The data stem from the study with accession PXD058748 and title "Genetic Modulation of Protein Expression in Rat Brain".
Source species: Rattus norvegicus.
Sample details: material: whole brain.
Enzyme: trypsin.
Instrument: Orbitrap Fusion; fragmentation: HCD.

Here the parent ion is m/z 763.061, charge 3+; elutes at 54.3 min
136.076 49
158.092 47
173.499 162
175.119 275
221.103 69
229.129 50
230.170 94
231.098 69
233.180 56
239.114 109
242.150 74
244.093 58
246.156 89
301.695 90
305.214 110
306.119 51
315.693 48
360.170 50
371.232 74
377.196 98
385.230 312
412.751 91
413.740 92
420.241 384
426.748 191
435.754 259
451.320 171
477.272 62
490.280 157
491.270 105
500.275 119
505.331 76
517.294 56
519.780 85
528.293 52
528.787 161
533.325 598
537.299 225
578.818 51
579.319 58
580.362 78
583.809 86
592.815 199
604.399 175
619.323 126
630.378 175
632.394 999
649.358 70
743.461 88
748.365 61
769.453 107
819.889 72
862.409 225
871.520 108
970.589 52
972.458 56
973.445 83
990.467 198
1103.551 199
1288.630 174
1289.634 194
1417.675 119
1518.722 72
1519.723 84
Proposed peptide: [+304.2071]-DLVHTEGQLQNEEIMAR
Match probability: 0.99
Modifications: a TMTpro tag on the N-terminus
Elemental formula: C90[13C]7H160N26[15N]2O33S
Calculated monoisotopic mass: 2286.1599 Da
Intensity explained: 77%
Cleavages seen: 16 of 16
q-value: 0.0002
Organism: Rattus norvegicus
Measured neutral mass: 2286.161 Da
Ion assignments: 158.092 is y1-NH3 | 175.119 is y1 | 221.103 is internal-HT-H2O | 229.129 is y2-NH3 | 231.098 is internal-TE | 239.114 is internal-HT | 242.150 is internal-QL | 244.093 is internal-NE | 246.156 is y2 | 305.214 is intact tag | 360.170 is y3-NH3 | 377.196 is y3 | 385.230 is b4++ | 420.241 is b1 | 426.748 is b5-H2O++ | 435.754 is b5++ | 490.280 is y4 | 491.270 is b6-H2O++ | 500.275 is b6++ | 505.331 is a2 | 519.780 is b7-H2O++ | 528.787 is b7++ | 533.325 is b2 | 583.809 is b8-H2O++ | 592.815 is b8++ | 604.399 is a3 | 619.323 is y5 | 632.394 is b3 | 649.358 is b9++ | 748.365 is y6 | 769.453 is b4 | 862.409 is y7 | 972.458 is y8-H2O | 973.445 is y8-NH3 | 990.467 is y8 | 1103.551 is y9 | 1288.630 is y11 | 1289.634 is y11 M+1 | 1417.675 is y12 | 1518.722 is y13 | 1519.723 is y13 M+1